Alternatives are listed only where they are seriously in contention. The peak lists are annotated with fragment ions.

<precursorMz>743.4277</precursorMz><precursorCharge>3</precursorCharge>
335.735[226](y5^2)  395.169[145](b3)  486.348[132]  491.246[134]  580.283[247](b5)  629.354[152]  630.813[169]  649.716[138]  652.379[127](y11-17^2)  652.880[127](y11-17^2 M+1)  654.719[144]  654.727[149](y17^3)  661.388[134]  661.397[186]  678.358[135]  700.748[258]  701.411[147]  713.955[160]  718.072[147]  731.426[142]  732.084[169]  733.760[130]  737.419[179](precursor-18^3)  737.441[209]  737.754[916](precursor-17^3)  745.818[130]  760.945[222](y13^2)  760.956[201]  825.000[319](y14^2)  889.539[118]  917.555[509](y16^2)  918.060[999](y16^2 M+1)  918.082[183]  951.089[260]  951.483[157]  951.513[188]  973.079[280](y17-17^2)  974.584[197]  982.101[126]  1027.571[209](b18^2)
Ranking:
1) [Acetyl]-SHQGKKSIPHITSDRLLIR (90%)
Modified residues: acetylation on the N-terminus
Elemental formula: C97H166N32O28
Theoretical neutral mass: 2227.2549 Da
Precursor error: +2.8 ppm
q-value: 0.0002
Source protein: Dihydropyrimidinase-related protein 1 (Crmp1, P97427)
Position in protein: 2-20
Precursor neutral mass: 2227.261 Da

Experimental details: Source organism: Mus musculus. Sample conditions: material: cerebellum; extract: endogenous peptide extract. Data were acquired on peptides that had not been treated with a protease. Which instrument? timsTOF HT.